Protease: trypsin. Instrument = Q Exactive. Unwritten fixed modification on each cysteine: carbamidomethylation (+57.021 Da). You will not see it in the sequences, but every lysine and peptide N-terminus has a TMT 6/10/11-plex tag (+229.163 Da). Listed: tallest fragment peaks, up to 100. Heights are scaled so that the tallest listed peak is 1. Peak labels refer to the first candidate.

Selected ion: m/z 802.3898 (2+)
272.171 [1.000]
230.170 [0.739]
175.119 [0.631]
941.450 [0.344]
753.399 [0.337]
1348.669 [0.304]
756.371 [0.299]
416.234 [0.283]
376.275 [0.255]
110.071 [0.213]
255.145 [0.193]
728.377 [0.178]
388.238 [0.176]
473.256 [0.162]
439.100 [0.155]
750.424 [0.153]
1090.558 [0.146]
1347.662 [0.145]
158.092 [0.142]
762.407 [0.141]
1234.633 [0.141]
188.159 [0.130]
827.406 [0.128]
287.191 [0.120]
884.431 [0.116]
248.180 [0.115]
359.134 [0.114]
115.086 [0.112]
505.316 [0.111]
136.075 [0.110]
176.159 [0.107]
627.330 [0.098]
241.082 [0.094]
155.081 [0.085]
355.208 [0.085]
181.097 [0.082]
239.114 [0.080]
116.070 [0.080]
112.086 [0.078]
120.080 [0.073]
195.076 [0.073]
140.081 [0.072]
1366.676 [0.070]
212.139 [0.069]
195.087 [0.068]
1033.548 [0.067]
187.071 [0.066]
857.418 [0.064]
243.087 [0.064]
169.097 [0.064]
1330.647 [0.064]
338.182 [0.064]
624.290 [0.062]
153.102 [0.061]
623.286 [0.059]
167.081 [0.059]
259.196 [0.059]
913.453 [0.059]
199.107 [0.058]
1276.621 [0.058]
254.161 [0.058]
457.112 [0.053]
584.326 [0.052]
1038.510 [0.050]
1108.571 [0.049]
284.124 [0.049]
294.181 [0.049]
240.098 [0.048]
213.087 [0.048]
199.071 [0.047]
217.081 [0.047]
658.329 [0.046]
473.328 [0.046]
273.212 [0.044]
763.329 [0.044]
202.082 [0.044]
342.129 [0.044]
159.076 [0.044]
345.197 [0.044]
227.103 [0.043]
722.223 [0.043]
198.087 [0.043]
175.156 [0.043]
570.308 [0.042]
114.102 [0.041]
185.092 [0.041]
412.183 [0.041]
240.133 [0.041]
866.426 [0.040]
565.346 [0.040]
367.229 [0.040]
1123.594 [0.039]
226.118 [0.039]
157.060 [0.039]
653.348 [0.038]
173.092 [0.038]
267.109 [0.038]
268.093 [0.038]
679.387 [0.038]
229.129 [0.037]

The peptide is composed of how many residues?
Residues: 14.

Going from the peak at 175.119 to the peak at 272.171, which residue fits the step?
That is a gap of 97.052, so it matches proline (P) (residue mass 97.053).

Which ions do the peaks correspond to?
175.119 -> y1 +R, 272.171 -> y2 +P, 287.191 -> b1 +G, 416.234 -> b2 +E, 473.256 -> b3 +G, 570.308 -> b4 +P, 627.330 -> b5 +G, 756.371 -> b6 +E, 827.406 -> b7 +A, 884.431 -> b8 +G, 941.450 -> b9 +G, 1038.510 -> b10 +P, 158.092 -> y1-NH3, 254.161 -> y2-H2O, 255.145 -> y2-NH3, 355.208 -> y3-H3PO4, 565.346 -> y5-H3PO4, 679.387 -> y7-H3PO4, 750.424 -> y8-H3PO4, 1033.548 -> y11-H3PO4, 1090.558 -> y12-H3PO4, 866.426 -> b8-H2O, 1234.633 -> b12-H3PO4, 259.196 -> a1, 388.238 -> a2, 728.377 -> a6, 913.453 -> a9, 753.399 -> precursor-H3PO4^2, 155.081 -> int GP, 159.076 -> int EG-CO, 187.071 -> int EG, 284.124 -> int EGP, 412.183 -> int PGEAG, 112.086 -> Imm-R-NH3, 230.170 -> tag ion

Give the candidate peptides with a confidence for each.
GEGPGEAGGPLT(ph)PR - secure

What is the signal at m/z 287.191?
The peak at m/z 287.191 is the ion b1, which here means the first residue (G), charge 1+.

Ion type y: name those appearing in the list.
y1 and y2.